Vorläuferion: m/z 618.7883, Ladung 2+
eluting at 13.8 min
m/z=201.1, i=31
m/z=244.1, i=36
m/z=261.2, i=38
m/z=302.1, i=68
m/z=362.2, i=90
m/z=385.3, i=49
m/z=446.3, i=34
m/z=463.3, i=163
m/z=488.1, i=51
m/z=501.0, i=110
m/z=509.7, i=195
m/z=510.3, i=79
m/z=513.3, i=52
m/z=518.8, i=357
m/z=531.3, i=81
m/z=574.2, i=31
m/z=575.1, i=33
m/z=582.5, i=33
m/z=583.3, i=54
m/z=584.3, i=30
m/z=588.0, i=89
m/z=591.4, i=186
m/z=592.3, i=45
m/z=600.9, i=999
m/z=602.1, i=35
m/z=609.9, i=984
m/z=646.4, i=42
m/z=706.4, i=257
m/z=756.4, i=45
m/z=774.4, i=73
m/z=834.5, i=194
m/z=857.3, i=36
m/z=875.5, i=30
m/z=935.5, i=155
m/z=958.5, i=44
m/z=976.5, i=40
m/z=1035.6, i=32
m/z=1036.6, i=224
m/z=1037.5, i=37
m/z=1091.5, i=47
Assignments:
b2 201.1
y2-NH3 244.1
y2 261.2
b3 302.1
y3 362.2
b4-H2O 385.3
y4-NH3 446.3
y4 463.3
y9-H2O^2 509.7
b5-H2O 513.3
y9^2 518.8
b5 531.3
y10^2 583.3
y5 591.4
y5+i 592.3
prec-H2O^2 609.9
b6 646.4
y6 706.4
b7-H2O 756.4
b7 774.4
y7 834.5
b8 875.5
y8 935.5
b9-H2O 958.5
b9 976.5
y9 1036.6
y9+i 1037.5
Suggested sequence: AETTQDQTTNK (very high, 99%)
Theoretical neutral mass: 1235.5630 Da; Precursor mass error: -0.7 ppm; Explained intensity: 69%; Precursor neutral mass: 1235.562 Da; Peptide ends: one end was not made by the enzyme; Stretches of unproven order: N10-K11

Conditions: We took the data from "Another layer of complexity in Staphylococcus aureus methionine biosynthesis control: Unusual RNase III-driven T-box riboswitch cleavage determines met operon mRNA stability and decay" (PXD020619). Organism(s): Staphylococcus aureus subsp. aureus str. Newman. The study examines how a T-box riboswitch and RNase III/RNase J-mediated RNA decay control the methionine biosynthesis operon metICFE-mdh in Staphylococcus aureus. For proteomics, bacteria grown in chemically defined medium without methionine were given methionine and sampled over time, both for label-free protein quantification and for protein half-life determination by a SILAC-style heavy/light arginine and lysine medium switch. Peptides were produced with trypsin as the protease. Precursors were fragmented using CID. Fragments were measured at unit resolution, so match them within 0.5 m/z.